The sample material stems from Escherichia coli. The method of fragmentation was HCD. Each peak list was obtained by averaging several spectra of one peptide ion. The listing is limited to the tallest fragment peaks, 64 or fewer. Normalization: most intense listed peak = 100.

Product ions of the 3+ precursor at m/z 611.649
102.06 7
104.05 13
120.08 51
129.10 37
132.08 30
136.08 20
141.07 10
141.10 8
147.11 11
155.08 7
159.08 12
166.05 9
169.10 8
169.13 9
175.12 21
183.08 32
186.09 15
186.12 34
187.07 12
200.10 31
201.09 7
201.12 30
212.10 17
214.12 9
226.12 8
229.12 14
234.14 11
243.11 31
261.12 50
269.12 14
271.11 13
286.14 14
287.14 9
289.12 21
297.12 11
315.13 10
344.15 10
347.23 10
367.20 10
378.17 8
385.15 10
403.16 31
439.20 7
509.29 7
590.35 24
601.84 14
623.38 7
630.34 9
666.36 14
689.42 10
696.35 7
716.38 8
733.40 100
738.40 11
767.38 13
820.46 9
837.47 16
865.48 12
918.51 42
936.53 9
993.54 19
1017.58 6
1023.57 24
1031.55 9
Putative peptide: GESTEALLPN(deam)MVATSLAK (confidence 90%)
Chemical formula: C78H133N19O29S
Calculated monoisotopic mass: 1831.9237 Da
Source protein: Glycine--tRNA ligase beta subunit (glyS, P00961)
Taxon: Escherichia coli
Residues whose order the peaks leave open: G1-E2, S3-N10, A13-A17
Interpreted peaks:
immonium E: 102.06
immonium M: 104.05
y(1)-H2O: 129.10
y(1): 147.11
a(2): 159.08
b(2): 187.07
y(2)-NH3: 201.12
y(6): 590.35
y(7): 689.42
y(8): 820.46